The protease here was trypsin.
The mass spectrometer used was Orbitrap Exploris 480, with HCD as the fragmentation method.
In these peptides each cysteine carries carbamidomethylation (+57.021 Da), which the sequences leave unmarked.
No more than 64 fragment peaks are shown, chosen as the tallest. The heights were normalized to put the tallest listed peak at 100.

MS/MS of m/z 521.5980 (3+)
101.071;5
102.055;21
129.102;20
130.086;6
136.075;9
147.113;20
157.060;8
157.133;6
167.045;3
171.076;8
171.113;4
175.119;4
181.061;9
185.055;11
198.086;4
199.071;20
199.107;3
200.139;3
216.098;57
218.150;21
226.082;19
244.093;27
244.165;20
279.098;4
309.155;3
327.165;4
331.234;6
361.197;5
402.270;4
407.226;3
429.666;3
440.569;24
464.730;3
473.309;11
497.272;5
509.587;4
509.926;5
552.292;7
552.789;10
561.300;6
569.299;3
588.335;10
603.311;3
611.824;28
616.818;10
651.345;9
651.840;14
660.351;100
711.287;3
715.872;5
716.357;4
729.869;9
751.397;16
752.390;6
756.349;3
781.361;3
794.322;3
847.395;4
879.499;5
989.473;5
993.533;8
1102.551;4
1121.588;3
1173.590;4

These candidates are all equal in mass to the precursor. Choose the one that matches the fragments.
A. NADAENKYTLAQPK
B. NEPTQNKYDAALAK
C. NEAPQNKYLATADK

Candidate B, NEPTQNKYDAALAK. Match counts for b and y ions: 2 for A, 15 for B and 3 for C.

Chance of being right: 0.99
Fragment matches: 147.11 -> y1 | 218.15 -> y2 | 331.23 -> y3 | 402.27 -> y4 | 473.31 -> y5 | 588.34 -> y6 | 751.40 -> y7 | 879.50 -> y8 | 993.53 -> y9 | 497.27 -> y9 2+ | 1121.59 -> y10 | 561.30 -> y10 2+ | 611.82 -> y11 2+ | 660.35 -> y12 2+ | 440.57 -> y12 3+ | 244.09 -> b2 | 129.10 -> y1-H2O | 130.09 -> y1-NH3 | 200.14 -> y2-H2O | 552.29 -> y10-H2O 2+ | 552.79 -> y10-NH3 2+ | 603.31 -> y11-NH3 2+ | 651.35 -> y12-H2O 2+ | 651.84 -> y12-NH3 2+ | 715.87 -> y13-H2O 2+ | 716.36 -> y13-NH3 2+ | 226.08 -> b2-H2O | 216.10 -> a2 | 171.11 -> int(PT-CO) | 199.11 -> int(PT) | 279.10 -> int(YD) | 309.16 -> int(PTQ-H2O) | 327.17 -> int(PTQ) | 101.07 -> imm Q | 102.06 -> imm E | 136.08 -> imm Y